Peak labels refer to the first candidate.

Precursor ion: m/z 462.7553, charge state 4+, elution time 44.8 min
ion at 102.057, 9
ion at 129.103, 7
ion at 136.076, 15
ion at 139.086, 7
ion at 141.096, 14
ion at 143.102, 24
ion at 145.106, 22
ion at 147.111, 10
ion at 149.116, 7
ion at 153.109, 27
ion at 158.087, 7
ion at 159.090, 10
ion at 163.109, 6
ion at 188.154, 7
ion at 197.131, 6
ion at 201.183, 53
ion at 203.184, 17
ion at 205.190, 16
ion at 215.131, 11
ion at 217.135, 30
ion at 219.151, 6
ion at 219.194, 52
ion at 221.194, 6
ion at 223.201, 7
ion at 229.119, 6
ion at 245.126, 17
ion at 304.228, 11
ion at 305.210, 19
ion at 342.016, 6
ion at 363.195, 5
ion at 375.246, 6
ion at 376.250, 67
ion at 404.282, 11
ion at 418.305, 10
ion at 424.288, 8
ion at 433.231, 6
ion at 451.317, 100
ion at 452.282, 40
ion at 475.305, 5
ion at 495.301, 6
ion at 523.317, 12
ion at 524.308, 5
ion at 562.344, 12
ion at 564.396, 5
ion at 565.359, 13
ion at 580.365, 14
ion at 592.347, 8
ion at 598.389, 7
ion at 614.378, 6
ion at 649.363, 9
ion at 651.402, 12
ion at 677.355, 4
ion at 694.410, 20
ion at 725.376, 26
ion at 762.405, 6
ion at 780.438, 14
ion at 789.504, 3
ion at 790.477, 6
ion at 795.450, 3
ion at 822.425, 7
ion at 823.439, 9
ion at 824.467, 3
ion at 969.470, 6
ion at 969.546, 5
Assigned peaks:
y1	451.317
y2	580.365
y3	651.402
y4	780.438
b1	376.250
b2	523.317
b4	725.376
b5	822.425
y2-18	562.344
whole tag	305.210
Hits:
  [iTRAQ8plex]-AFSDPFVEAEK[iTRAQ8plex]	0.99
PTMs: an iTRAQ 8-plex tag on the N-terminus and an iTRAQ 8-plex tag on K11
Elemental formula: C71[13C]14H130N18[15N]2O25
Calculated mass: 1846.9926 Da
Bond coverage: 8 of 10
From protein: Heat shock 70 kDa protein 4 (HSPA4, P34932)
Protein positions: 74-84
Residues the ladder does not order: S3-D4, F6-V7

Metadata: The sample under study is from Homo sapiens. The sample: strain: Calu-3; material: cells. Cleavage enzyme: trypsin. The mass spectrometer was TripleTOF 5600.